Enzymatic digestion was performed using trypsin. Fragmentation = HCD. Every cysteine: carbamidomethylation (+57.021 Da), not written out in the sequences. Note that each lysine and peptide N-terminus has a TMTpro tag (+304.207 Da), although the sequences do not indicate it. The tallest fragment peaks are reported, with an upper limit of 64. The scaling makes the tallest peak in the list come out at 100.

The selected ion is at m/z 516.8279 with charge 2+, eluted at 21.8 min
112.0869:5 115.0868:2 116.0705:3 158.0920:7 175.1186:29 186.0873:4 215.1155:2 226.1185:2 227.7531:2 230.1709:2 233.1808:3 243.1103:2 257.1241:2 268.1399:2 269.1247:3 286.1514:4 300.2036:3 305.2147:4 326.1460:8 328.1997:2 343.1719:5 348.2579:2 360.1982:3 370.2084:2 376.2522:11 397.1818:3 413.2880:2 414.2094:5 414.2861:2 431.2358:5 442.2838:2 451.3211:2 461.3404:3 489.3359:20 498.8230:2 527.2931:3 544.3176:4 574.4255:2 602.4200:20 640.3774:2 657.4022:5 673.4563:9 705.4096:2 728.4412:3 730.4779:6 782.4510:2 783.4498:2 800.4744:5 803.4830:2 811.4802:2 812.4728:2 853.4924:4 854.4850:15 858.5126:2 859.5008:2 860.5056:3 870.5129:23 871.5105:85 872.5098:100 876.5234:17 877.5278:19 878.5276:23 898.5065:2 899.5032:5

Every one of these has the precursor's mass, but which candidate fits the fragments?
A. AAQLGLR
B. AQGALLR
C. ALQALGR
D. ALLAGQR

D. Matches (b and y ions) = 3 for A, 3 for B, 5 for C and 10 for D.

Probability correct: 0.98
Fragment ions: {"R-NH3 immonium": 112.09, "y1-NH3": 158.09, "y1": 175.12, "int(AGQ)": 257.12, "y2-NH3": 286.15, "whole tag": 305.21, "y3-NH3": 343.17, "a1": 348.26, "y3": 360.20, "int(LAGQ)": 370.21, "b1": 376.25, "y4-NH3": 414.21, "y4": 431.24, "a2": 461.34, "b2": 489.34, "y5-NH3": 527.29, "y5": 544.32, "a3": 574.43, "b3": 602.42, "y6-NH3": 640.38, "y6": 657.40, "b4": 673.46, "b5": 730.48}